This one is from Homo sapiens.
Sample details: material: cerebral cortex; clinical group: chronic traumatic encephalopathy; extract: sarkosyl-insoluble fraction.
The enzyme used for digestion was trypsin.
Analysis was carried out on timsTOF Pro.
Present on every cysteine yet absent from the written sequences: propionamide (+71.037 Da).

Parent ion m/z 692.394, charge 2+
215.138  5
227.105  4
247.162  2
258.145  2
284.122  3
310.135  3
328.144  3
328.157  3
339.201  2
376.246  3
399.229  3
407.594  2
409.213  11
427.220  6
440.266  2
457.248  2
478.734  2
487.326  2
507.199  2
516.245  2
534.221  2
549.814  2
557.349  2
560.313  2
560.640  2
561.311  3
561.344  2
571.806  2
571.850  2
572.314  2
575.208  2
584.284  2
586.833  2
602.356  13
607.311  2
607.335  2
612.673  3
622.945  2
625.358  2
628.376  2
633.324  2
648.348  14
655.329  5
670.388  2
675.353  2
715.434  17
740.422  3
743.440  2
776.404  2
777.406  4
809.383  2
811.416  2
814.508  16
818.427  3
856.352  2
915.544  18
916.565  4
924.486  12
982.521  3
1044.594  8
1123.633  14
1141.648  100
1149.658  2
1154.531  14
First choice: ELPETVIDLLNK [99%]
Elemental formula: C62H106N14O21
Calculated monoisotopic mass: 1382.7657 Da
Share of listed intensity explained: 56%
Cleavages seen: 8 of 11
Protein's organism: Homo sapiens
Order not fixed by the main ion series: E1-L2, N11-K12
Ion assignments: y4 = 487.326, y5 = 602.356, y6 = 715.434, y7 = 814.508, y8 = 915.544, y9 = 1044.594, y10 = 1141.648, b10 = 1123.633, a2 = 215.138, int PE = 227.105, int PETV = 427.220, int PETVID = 655.329